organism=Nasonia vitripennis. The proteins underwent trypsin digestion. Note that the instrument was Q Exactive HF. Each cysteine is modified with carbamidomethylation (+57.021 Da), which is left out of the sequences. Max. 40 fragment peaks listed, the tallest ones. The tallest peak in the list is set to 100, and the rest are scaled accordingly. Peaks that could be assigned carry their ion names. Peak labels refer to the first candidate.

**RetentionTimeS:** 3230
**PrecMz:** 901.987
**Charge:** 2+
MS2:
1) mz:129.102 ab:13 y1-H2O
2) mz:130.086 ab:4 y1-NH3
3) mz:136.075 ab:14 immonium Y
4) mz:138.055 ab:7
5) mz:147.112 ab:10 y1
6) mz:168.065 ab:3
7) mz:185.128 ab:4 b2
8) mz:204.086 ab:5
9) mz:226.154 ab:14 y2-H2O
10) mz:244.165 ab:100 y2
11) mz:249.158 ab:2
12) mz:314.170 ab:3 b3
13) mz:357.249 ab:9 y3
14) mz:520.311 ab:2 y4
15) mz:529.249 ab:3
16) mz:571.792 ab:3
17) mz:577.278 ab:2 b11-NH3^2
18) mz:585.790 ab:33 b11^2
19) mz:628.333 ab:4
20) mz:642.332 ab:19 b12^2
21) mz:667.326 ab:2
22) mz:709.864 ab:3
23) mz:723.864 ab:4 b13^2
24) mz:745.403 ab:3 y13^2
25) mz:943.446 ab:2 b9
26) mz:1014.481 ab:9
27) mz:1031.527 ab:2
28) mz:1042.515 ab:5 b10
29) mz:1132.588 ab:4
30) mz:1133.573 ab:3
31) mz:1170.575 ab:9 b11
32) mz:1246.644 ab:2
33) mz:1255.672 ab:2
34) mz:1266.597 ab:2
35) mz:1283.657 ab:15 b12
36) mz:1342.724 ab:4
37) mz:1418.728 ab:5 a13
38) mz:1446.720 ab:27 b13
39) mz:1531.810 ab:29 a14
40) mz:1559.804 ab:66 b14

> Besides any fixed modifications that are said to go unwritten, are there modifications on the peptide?
No modifications to list.

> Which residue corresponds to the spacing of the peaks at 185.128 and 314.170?
The match is glutamate (E): gap 129.042, residue mass 129.043.

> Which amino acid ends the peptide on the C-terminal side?
Lysine, written K.

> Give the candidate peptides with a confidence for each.
LAEAGSEREVQLYIPK
Conf.: almost certain, 99%

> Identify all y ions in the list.
y1, y2, y3, y4 and y13.

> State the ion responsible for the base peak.
m/z 244.165 = y2; the last 2 residues (PK), charge 1+.

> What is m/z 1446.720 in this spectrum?
m/z 1446.720 is labelled b13, which refers to the first 13 residues (LAEAGSEREVQLY), charge 1+.